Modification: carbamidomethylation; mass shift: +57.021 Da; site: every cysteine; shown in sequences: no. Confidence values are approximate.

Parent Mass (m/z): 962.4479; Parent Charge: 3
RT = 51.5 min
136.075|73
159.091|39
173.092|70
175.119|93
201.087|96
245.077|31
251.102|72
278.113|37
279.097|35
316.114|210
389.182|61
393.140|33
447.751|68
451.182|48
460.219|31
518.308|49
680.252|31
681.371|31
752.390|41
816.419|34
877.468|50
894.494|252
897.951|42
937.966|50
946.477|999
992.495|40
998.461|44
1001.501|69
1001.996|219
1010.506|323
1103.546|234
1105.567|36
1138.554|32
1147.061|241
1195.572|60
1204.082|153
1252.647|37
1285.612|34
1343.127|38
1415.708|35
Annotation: y1 +R = 175.119, y4 +PFV = 518.308, y5 +Y = 681.371, y7 +GR = 894.494, y7^2 = 447.751, y12^2 = 752.390, y13^2 +Q = 816.419, y14^2 +Y = 897.951, y15^2 +P = 946.477, y16^2 +Q = 1010.506, y17^2 +W = 1103.546, y18^2 +S = 1147.061, y19^2 +N = 1204.082, y20^2 +Y = 1285.612, y21^2 +D = 1343.127, b2 +AE = 201.087, b3 +D = 316.114, b6 +YNS = 680.252, y7-NH3 = 877.468, y8-NH3 = 992.495, y10-NH3 = 1252.647, y11-NH3 = 1415.708, y15-NH3^2 = 937.966, y16-H2O^2 = 1001.501, y16-NH3^2 = 1001.996, y18-NH3^2 = 1138.554, y19-NH3^2 = 1195.572, a2 = 173.092, ED internal = 245.077, DY-CO internal = 251.102, YN internal = 278.113, DY internal = 279.097, QPY internal = 389.182, DYN internal = 393.140, PYQA internal = 460.219, Y immonium = 136.075, W immonium = 159.091
Peptide call: AEDYNSWQPYQAYFLDGRYPFVR, firm, 99%
Monoisotopic mass: 2884.3245 Da
Precursor error: -0.9 ppm
Bonds covered: 14 of 22

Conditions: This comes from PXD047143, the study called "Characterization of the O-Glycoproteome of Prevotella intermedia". Sample from Prevotella intermedia ATCC 25611 = DSM 20706. Sample details: strain: ATCC 25611. Cleaved with trypsin. Instrument used: Orbitrap Fusion Lumos.